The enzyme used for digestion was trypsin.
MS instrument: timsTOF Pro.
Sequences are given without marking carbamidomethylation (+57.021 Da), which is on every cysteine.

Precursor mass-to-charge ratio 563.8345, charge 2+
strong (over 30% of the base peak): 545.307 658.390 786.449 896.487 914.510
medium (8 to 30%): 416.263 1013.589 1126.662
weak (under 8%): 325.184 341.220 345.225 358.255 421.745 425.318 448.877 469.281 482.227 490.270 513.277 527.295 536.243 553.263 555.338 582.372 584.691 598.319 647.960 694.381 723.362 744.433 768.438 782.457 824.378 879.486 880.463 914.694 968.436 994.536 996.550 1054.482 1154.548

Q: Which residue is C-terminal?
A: Residue: arginine (R).

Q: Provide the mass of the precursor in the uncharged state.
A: (m/z − 1.00728) × 2 = 1125.654 Da.

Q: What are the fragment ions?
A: 341.22 [b3]; 345.23 [y3]; 416.26 [y4]; 469.28 [b4]; 527.30 [y5-H2O]; 545.31 [y5]; 582.37 [b5]; 658.39 [y6]; 694.38 [b6-NH3]; 768.44 [y7-H2O]; 786.45 [y7]; 896.49 [y8-H2O]; 914.51 [y8]; 996.55 [y9-NH3]; 1013.59 [y9]; 1126.66 [p]

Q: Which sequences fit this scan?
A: LVQQLEAAVR
Confidence: very high
Close rivals: none

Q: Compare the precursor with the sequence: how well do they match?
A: That is an error of +3.4 ppm, since the calculated m/z is 563.8326.

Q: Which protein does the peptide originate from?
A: Uncharacterized protein (L914_17635, W2MGI8), residues 440 to 449; number of other genes with the same peptide: 3.

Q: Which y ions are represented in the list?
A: y3, y4, y5, y6, y7, y8 and y9.